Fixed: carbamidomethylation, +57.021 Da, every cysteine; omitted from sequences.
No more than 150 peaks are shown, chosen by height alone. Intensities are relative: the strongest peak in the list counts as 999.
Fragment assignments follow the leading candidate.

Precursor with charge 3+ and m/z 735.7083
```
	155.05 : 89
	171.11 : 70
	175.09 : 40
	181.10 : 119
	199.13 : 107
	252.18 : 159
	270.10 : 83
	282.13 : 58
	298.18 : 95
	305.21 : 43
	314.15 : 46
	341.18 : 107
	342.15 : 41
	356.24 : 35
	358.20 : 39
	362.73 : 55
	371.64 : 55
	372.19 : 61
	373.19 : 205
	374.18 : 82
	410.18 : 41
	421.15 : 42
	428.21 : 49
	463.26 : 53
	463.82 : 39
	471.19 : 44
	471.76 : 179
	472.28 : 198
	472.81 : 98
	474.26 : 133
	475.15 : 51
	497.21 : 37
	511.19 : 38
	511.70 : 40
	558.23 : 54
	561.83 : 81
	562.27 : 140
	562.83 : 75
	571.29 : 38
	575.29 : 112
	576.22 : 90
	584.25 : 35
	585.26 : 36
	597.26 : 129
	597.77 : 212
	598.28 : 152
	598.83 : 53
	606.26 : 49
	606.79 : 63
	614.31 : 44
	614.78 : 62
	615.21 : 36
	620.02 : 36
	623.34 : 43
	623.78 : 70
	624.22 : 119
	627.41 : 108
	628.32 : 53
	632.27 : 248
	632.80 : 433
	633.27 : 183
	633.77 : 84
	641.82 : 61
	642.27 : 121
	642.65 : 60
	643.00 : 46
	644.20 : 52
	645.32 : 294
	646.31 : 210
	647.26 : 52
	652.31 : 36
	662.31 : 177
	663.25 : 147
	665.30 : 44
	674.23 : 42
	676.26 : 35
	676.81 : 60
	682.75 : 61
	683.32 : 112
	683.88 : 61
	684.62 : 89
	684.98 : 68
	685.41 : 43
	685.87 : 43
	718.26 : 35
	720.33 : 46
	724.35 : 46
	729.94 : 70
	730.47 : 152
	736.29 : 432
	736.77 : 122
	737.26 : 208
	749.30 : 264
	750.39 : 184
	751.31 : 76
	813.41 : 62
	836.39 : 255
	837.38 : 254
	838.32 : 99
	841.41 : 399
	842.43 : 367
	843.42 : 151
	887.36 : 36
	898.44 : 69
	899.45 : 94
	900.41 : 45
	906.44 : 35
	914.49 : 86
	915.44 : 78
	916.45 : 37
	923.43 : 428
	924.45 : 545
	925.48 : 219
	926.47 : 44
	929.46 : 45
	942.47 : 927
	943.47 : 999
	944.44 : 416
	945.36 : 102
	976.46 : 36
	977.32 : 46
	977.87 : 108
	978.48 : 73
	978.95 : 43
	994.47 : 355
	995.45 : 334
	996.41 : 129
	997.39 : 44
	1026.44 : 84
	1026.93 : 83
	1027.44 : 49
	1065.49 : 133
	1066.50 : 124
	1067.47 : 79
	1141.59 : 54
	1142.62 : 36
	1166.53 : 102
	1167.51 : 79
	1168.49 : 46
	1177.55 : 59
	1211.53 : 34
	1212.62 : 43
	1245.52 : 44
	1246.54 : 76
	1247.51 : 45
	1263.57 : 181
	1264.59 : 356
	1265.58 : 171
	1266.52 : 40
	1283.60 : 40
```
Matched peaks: y1 +R 175.09, y3 +PT 373.19, y4 +T 474.26, y5 +T 575.29, y6 +S 662.31, y7 +S 749.30, y8 +S 836.39, y9 +S 923.43, y10 +A 994.47, y11 +A 1065.49, y12 +T 1166.53, y13 +P 1263.57, y13 2+ 632.27, y14 2+ +T 683.32, y19 2+ 924.45, b3 +RSN 358.20, b4 +I 471.19, b6 +SS 645.32, b8 +PV 841.41, b9 +T 942.47, b9 2+ 471.76, b12 +PTA 1211.53, b12 2+ 606.26, b13 2+ +A 641.82, y9-NH3 906.44, y10-H2O 976.46, b3-NH3 341.18, b7-H2O 724.35, b11-H2O 2+ 561.83, b12-H2O 2+ 597.26, b13-H2O 1264.59, a9 914.49, y4 isotope 475.15, y12 isotope 1167.51, b13-H2O isotope 1265.58
ID: RSNISSPVTPTAASSSSTTPTR
Confidence: firm
Molecular formula: C89H153N29O36 | Theoretical neutral mass: 2204.1033 Da | Mass error: -0.1 ppm | Share of listed intensity explained: 36% | Bond coverage: 16 of 21 | Stretches of unproven order: R1-N3, P7-V8, P20-T21

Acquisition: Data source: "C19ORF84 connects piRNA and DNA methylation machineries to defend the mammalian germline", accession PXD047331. The sample comes from Mus musculus. Peptides were generated by digestion with trypsin. Instrument: Orbitrap Fusion Lumos, HCD. Expect fragment mass errors of up to 0.5 m/z.